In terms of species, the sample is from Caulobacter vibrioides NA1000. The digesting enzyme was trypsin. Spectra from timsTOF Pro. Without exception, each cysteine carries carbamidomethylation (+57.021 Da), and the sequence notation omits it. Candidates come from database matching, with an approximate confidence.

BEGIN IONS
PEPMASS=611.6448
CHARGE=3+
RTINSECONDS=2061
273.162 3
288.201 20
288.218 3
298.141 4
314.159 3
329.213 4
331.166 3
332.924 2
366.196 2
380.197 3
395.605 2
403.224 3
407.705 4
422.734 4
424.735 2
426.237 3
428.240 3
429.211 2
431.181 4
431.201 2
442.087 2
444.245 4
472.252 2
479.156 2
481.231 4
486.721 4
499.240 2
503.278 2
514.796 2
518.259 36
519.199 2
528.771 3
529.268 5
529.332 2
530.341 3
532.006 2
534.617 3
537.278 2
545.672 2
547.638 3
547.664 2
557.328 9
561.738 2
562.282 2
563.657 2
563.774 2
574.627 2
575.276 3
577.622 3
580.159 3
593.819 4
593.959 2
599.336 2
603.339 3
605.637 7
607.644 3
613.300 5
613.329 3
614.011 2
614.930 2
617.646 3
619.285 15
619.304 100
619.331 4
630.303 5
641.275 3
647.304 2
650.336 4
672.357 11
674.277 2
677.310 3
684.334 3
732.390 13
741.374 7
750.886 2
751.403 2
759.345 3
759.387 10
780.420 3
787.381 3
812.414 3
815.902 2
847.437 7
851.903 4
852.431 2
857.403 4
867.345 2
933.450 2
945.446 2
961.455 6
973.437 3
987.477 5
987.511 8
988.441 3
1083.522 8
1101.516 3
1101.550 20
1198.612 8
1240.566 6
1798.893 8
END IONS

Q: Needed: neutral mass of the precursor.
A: 1831.913 Da, calculated as (m/z − 1.00728) × 3.

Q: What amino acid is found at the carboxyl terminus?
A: Arginine, symbol R.

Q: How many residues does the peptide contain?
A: It contains 16 residues.

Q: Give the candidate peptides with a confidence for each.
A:
- IKSDIDSLDNITN[Deamidated]DLR	0.98

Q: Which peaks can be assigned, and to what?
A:
619.30	y5
518.26	y4
288.20	y2
1101.55	b10
732.39	y6
672.36	b6
759.39	b7
557.33	b5
1083.52	b10-18
987.51	b9
741.37	b7-18
605.64	prec-18(3+)
961.46	y8
529.27	y9-17(2+)
630.30	y11-17(2+)
851.90	y15-17(2+)
481.23	y8(2+)
329.21	b3
444.25	b4
426.24	b4-18
403.22	y3
380.20	b7(2+)
787.38	y14-18(2+)
528.77	y9-18(2+)
529.33	a5

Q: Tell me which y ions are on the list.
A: y2, y3, y4, y5, y6 and y8.